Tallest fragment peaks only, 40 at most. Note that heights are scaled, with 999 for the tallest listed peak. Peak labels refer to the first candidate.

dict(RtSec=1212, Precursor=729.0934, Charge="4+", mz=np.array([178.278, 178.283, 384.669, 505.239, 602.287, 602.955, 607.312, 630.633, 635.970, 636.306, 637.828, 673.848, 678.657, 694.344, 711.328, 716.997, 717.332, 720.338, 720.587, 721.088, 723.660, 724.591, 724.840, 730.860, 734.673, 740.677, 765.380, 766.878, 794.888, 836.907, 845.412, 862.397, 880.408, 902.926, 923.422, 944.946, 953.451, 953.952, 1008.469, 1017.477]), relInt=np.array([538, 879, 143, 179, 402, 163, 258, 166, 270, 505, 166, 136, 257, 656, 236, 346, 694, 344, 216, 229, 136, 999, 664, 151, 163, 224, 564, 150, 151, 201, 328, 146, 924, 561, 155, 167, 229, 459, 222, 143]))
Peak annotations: 607.312 -> y5; 694.344 -> y6 +S; 765.380 -> y7 +A; 880.408 -> y8 +D; 1008.469 -> y9 +Q; 637.828 -> b11++; 730.860 -> b13++ +AD; 794.888 -> b14++ +Q; 845.412 -> b15++ +T; 902.926 -> b16++ +D; 602.287 -> b16+++; 953.451 -> b17++ +T; 635.970 -> b17+++; 1017.477 -> b18++ +Q; 678.657 -> b18+++; 716.997 -> b19+++ +D; 740.677 -> b20+++ +A; 862.397 -> y8-H2O; 836.907 -> b15-NH3++; 724.591 -> parent-H2O++++; 724.840 -> parent-NH3++++; 636.306 -> b17+++ M+1; 717.332 -> b19+++ M+1; 953.952 -> b17++ M+1
Best candidate: TAIHKQEDTHLADQTDTQDASAM(ox)IEK
Reliability: 90%
Modified residues: oxidation on M23 | Calculated monoisotopic mass: 2912.3458 Da | Precursor error: -0.4 ppm | Matched intensity: 70% | Bonds covered: 10 of 25 | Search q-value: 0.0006 | Protein: Uncharacterized protein YrvD (yrvD, O32045) | Organism: Bacillus subtilis

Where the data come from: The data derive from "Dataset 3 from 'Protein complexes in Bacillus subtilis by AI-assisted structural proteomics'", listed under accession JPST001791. Organism: Bacillus subtilis subsp. subtilis str. 168. Experimental condition: strain: 168; material: cells, soluble proteome; treatment: in-cell crosslinking with DSSO; extract: crosslinked peptides enriched by cation exchange and size exclusion chromatography. Enzymatic digestion was performed using trypsin. Acquisition instrument: Orbitrap Fusion Lumos.